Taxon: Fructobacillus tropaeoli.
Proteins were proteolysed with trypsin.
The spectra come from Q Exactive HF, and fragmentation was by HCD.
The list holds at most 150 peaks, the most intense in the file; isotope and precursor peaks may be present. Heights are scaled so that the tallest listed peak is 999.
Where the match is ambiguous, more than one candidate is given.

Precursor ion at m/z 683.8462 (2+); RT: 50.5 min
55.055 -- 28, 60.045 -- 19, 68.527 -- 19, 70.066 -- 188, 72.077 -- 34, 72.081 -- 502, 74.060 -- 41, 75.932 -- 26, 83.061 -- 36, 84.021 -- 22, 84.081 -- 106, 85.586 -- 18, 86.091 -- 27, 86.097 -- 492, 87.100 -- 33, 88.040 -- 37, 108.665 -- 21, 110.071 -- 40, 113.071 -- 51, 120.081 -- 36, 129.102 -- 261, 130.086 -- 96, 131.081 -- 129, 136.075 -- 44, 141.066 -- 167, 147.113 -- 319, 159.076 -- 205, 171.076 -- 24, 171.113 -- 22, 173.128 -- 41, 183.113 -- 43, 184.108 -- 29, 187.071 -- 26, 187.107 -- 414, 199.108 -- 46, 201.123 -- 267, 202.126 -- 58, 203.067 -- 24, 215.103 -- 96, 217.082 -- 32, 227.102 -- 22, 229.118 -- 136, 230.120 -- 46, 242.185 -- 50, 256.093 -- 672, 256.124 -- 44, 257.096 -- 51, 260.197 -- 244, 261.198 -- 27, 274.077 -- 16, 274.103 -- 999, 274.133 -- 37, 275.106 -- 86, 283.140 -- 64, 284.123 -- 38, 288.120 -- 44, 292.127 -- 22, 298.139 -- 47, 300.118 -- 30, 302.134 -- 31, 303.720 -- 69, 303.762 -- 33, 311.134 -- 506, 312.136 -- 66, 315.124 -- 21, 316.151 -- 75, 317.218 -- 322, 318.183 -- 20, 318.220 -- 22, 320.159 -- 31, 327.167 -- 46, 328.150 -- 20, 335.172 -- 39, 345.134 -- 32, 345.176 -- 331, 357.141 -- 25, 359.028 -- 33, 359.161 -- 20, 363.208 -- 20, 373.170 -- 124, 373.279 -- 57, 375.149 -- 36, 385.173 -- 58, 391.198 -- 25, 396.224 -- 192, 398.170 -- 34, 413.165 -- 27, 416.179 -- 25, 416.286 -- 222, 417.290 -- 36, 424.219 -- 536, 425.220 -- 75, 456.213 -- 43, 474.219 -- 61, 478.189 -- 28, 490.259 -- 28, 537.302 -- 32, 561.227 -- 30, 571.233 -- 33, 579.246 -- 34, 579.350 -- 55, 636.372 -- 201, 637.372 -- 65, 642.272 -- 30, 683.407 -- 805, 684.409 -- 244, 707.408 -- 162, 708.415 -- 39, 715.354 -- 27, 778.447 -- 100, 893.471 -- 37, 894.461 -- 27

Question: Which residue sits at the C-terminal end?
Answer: It is lysine (K).

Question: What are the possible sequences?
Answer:
1. ASDVTDAAGYVGLK, 0.99

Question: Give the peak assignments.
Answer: 60.045 = Imm-S, 72.081 = Imm-V, 74.060 = Imm-T, 84.081 = Imm-K-NH3, 86.097 = Imm-L/I, 87.100 = Imm-L/I+i, 88.040 = Imm-D, 129.102 = y(1)-H2O, 130.086 = y(1)-NH3, 131.081 = a(2), 136.075 = Imm-Y, 141.066 = b(2)-H2O, 147.113 = y(1), 159.076 = b(2), 171.113 = int. GL, 173.128 = int. VT-CO, 183.113 = int. VT-H2O, 187.071 = int. DA, 187.107 = int. DV-CO, 201.123 = int. VT, 202.126 = int. VT+i, 203.067 = int. SD, 215.103 = int. DV, 217.082 = int. TD, 242.185 = y(2)-H2O, 256.093 = b(3)-H2O, 257.096 = b(3)-H2O+i, 260.197 = y(2), 261.198 = y(2)+i, 274.103 = b(3), 275.106 = b(3)+i, 284.123 = int. SDV-H2O, 288.120 = int. TDA, 292.127 = int. AGY, 298.139 = int. DVT-H2O, 302.134 = int. SDV, 316.151 = int. DVT, 317.218 = y(3), 318.220 = y(3)+i, 320.159 = int. GYV, 345.176 = a(4), 373.170 = b(4), 391.198 = int. AGYV, 416.286 = y(4), 417.290 = y(4)+i, 456.213 = b(5)-H2O, 474.219 = b(5), 571.233 = b(6)-H2O, 579.350 = y(5), 636.372 = y(6), 637.372 = y(6)+i, 642.272 = b(7)-H2O, 707.408 = y(7), 708.415 = y(7)+i, 778.447 = y(8), 893.471 = y(9)

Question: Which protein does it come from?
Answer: Glucose-6-phosphate 1-dehydrogenase (zwf, A0ABN9YYD4), residues 83 to 96.

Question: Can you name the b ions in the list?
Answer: b2, b3, b4 and b5.